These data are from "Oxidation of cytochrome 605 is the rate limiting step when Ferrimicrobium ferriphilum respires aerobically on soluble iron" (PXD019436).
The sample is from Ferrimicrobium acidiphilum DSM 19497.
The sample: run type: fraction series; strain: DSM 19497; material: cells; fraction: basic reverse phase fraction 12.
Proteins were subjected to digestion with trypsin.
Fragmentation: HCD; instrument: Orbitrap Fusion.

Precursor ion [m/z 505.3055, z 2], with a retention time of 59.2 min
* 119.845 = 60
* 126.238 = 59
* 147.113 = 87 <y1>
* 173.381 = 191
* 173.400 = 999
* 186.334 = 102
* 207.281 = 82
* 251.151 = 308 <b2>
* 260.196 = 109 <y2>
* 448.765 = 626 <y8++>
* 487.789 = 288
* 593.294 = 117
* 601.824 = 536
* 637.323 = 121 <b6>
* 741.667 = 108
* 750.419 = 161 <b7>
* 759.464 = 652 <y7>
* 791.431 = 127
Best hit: LHGLDTILK
Confidence in the match: confident
Close rivals: none close
Mods: none
Mass error: -0.3 ppm
Share of listed intensity explained: 44%
From protein: Peptidase family S51 (FEAC_03660, A0A0D8FXJ7)
Organism: Ferrimicrobium acidiphilum
Neutral mass: 1008.596 Da
Order not fixed by the main ion series: G3-T6